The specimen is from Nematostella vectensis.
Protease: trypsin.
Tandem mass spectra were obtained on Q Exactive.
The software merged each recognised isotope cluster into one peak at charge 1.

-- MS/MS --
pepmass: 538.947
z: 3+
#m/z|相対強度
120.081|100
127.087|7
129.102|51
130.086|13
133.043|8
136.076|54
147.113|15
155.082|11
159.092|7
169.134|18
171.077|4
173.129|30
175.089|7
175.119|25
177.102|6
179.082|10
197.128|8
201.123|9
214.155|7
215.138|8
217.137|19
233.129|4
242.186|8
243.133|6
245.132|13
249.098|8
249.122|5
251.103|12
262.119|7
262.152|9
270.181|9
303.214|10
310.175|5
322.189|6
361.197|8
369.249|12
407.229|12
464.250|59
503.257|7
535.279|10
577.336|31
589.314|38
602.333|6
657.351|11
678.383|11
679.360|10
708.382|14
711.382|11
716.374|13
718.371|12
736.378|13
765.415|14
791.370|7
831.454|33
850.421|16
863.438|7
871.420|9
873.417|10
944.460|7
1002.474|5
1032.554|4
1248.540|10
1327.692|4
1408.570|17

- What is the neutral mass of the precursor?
  Evaluating 3 × (m/z − 1.00728) gives 1613.819 Da.

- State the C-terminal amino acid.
  Lysine, K.

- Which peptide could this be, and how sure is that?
  GFRVEFNSTIGPYK, very strong, 99%

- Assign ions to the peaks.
  - 120.081: immonium F
- 127.087: internal-GP-CO
- 129.102: y1-H2O
- 130.086: y1-NH3
- 136.076: immonium Y
- 147.113: y1
- 155.082: internal-GP
- 177.102: a2
- 197.128: internal-TI-H2O
- 215.138: internal-TI
- 262.119: internal-FN
- 310.175: y2
- 361.197: b3
- 407.229: y3
- 464.250: y4
- 577.336: y5
- 589.314: b5
- 678.383: y6
- 708.382: a6
- 718.371: b6-H2O
- 736.378: b6
- 765.415: y7
- 850.421: b7

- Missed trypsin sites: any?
  It contains 1, located after R3.